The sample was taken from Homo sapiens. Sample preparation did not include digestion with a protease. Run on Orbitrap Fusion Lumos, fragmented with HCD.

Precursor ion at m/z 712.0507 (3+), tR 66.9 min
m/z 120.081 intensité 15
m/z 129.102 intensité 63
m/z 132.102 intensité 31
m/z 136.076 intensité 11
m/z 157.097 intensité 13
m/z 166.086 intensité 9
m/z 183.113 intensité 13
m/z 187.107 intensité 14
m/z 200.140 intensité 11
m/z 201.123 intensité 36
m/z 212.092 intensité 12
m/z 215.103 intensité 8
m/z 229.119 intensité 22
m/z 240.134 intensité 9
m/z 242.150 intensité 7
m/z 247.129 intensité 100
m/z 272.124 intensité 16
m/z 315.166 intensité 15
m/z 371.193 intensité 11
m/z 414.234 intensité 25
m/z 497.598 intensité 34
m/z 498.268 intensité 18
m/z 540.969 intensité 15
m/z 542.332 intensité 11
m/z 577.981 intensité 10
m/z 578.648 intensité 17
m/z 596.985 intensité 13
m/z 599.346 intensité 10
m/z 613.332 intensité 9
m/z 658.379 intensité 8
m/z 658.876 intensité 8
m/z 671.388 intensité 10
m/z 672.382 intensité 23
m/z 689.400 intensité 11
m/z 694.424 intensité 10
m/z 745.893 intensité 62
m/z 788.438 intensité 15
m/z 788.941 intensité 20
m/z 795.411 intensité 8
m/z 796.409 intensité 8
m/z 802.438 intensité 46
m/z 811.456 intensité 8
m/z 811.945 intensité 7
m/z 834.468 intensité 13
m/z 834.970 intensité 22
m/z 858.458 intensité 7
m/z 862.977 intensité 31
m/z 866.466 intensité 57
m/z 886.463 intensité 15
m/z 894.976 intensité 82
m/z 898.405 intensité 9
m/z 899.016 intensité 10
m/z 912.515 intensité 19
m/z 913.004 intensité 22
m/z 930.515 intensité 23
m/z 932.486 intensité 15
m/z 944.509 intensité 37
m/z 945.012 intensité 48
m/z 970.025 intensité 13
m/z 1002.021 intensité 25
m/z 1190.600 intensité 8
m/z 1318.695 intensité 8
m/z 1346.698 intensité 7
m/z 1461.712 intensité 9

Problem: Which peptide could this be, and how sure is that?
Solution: AKDVKFGADARALM(ox)LQGVDL
Estimated probability: 0.99

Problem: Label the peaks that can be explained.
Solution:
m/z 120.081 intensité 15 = imm F
m/z 129.102 intensité 63 = internal-GV-CO
m/z 132.102 intensité 31 = y(1)
m/z 136.076 intensité 11 = ?
m/z 157.097 intensité 13 = internal-GV
m/z 166.086 intensité 9 = ?
m/z 183.113 intensité 13 = b(2)-NH3
m/z 187.107 intensité 14 = internal-DV-CO
m/z 200.140 intensité 11 = b(2)
m/z 201.123 intensité 36 = ?
m/z 212.092 intensité 12 = ?
m/z 215.103 intensité 8 = internal-DV
m/z 229.119 intensité 22 = y(2)-H2O
m/z 240.134 intensité 9 = ?
m/z 242.150 intensité 7 = internal-LQ
m/z 247.129 intensité 100 = y(2)
m/z 272.124 intensité 16 = internal-GVD
m/z 315.166 intensité 15 = b(3)
m/z 371.193 intensité 11 = ?
m/z 414.234 intensité 25 = b(4)
m/z 497.598 intensité 34 = ?
m/z 498.268 intensité 18 = ?
m/z 540.969 intensité 15 = ?
m/z 542.332 intensité 11 = b(5)
m/z 577.981 intensité 10 = ?
m/z 578.648 intensité 17 = ?
m/z 596.985 intensité 13 = ?
m/z 599.346 intensité 10 = ?
m/z 613.332 intensité 9 = ?
m/z 658.379 intensité 8 = ?
m/z 658.876 intensité 8 = ?
m/z 671.388 intensité 10 = b(6)-H2O
m/z 672.382 intensité 23 = b(13)++
m/z 689.400 intensité 11 = b(6)
m/z 694.424 intensité 10 = ?
m/z 745.893 intensité 62 = b(14)++
m/z 788.438 intensité 15 = ?
m/z 788.941 intensité 20 = ?
m/z 795.411 intensité 8 = ?
m/z 796.409 intensité 8 = ?
m/z 802.438 intensité 46 = b(15)++
m/z 811.456 intensité 8 = ?
m/z 811.945 intensité 7 = ?
m/z 834.468 intensité 13 = ?
m/z 834.970 intensité 22 = ?
m/z 858.458 intensité 7 = ?
m/z 862.977 intensité 31 = ?
m/z 866.466 intensité 57 = b(16)++
m/z 886.463 intensité 15 = y(8)-H2O
m/z 894.976 intensité 82 = b(17)++
m/z 898.405 intensité 9 = ?
m/z 899.016 intensité 10 = ?
m/z 912.515 intensité 19 = ?
m/z 913.004 intensité 22 = ?
m/z 930.515 intensité 23 = ?
m/z 932.486 intensité 15 = b(9)
m/z 944.509 intensité 37 = b(18)++
m/z 945.012 intensité 48 = b(18)++ 13C
m/z 970.025 intensité 13 = ?
m/z 1002.021 intensité 25 = b(19)++
m/z 1190.600 intensité 8 = ?
m/z 1318.695 intensité 8 = ?
m/z 1346.698 intensité 7 = ?
m/z 1461.712 intensité 9 = ?

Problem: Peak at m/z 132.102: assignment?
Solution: m/z 132.102: y(1), the last residue (L), charge 1+.

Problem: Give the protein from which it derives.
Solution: 60 kDa heat shock protein, mitochondrial (HSPD1, P10809), residues 27 to 46.

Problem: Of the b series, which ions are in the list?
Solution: b2, b3, b4, b5, b6, b9, b13, b14, b15, b16, b17, b18 and b19.